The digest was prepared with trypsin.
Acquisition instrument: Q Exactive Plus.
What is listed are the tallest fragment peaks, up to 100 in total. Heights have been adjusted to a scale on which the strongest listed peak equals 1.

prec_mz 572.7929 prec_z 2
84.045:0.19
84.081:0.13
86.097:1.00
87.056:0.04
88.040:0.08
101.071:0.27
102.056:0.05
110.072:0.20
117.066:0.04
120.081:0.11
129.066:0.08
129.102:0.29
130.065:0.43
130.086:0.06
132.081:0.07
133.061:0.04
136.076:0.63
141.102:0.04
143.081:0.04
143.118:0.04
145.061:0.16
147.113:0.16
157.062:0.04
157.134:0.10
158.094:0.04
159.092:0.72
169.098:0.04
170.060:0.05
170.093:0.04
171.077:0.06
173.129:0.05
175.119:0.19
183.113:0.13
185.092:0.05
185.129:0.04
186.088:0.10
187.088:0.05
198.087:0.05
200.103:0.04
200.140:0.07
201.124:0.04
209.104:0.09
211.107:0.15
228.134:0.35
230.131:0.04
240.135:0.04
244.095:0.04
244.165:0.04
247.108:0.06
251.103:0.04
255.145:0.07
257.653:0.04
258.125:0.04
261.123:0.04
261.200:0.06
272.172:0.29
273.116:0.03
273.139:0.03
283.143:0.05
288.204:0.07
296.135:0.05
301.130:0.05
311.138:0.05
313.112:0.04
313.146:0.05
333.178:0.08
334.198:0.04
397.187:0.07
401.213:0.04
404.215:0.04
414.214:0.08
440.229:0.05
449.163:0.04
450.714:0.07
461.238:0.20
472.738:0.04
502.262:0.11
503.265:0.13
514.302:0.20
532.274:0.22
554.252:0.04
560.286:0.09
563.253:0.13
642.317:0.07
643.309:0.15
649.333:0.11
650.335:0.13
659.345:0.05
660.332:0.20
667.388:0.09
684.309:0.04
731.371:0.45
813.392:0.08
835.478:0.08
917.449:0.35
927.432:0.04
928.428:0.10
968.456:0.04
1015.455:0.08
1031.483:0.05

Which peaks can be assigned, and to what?
imm(L/I) at 86.10 | imm(W) at 159.09 | y8 at 731.37 | b2 at 228.13 | y9 at 917.45 | y1-H2O at 129.10 | imm(Q) at 101.07 | y6 at 532.27 | y7 at 660.33 | y5 at 461.24 | imm(E-H2O) at 84.05 | y1 at 147.11 | y7-NH3 at 643.31 | b2-NH3 at 211.11 | imm(K-NH3) at 84.08 | GAG internal at 186.09 | y3 at 333.18 | b3 at 414.21 | y9-NH3++ at 450.71 | b3-NH3 at 397.19 | y7-H2O at 642.32 | a2 at 200.14 | y1-NH3 at 130.09 | y10 at 1031.48 | imm(E) at 102.06 | y6-NH3++ at 258.13 | y4 at 404.22 | AGA internal at 200.10 | imm(N) at 87.06

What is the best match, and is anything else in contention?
{"LNWAQAGAGEK": "99%"}